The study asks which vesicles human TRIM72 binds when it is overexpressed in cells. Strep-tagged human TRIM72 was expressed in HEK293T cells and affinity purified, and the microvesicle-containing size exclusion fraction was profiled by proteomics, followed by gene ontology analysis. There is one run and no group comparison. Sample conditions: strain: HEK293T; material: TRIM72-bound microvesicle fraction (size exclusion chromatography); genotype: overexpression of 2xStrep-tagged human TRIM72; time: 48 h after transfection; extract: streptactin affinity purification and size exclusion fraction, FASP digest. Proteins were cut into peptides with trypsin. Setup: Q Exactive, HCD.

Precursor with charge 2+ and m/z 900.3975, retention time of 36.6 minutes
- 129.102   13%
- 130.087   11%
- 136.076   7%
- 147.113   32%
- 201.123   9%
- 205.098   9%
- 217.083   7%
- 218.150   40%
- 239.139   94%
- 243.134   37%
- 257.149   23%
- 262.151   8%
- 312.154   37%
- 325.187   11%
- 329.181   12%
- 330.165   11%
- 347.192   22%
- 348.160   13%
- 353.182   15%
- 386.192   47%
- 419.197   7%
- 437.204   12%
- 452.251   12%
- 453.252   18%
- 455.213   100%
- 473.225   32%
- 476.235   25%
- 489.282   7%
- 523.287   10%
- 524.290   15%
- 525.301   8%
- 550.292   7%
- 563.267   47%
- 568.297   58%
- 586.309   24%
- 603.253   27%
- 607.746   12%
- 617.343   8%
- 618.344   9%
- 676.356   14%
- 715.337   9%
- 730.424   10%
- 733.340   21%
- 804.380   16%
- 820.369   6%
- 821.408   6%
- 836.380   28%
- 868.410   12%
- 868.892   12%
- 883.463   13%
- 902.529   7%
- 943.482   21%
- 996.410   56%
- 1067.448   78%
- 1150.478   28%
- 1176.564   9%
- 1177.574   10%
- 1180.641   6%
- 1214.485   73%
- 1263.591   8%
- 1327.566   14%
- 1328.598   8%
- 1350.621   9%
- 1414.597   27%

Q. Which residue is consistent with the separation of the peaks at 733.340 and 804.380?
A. They sit 71.040 apart, and that matches alanine (A) (residue mass 71.037).

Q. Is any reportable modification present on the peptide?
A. Yes. Modification entry: acetylation on the N-terminus, oxidation on M6, carbamidomethylation on C8 and carbamidomethylation on C9.

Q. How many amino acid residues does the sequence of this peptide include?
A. A total of 15 residues.

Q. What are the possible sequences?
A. (+42.01)-TLESIM(+15.99)AC(+57.02)C(+57.02)LSEEAK
Certainty: firm, 99%

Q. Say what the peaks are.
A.
y1-18: 129.102
y1-17: 130.087
y1: 147.113
y2-17: 201.123
internal ES: 217.083
y2: 218.150
b2-18: 239.139
internal LE: 243.134
b2: 257.149
y3-18: 329.181
y3-17: 330.165
y3: 347.192
internal SIM(+15.99): 348.160
b3: 386.192
internal SIM(+15.99)A: 419.197
b4-18: 455.213
b4: 473.225
y4: 476.235
y5: 563.267
b5-18: 568.297
b5: 586.309
y10^2: 607.746
y6: 676.356
b6-18: 715.337
b6: 733.340
b7: 804.380
y7: 836.380
y8: 996.410
y9: 1067.448
y10-64: 1150.478
y10: 1214.485
y11: 1327.566
y12: 1414.597

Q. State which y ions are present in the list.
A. y1, y2, y3, y4, y5, y6, y7, y8, y9, y10, y11 and y12.

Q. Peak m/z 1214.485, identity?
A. The peak at m/z 1214.485 is the ion y10, which here means the last 10 residues (MACCLSEEAK), charge 1+.

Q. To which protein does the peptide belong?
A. Guanine nucleotide-binding protein G(q) subunit alpha (GNAQ, P50148), residues 2 to 16.

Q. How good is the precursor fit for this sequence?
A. The mass error is +1.0 ppm, as the calculated m/z is 900.3966.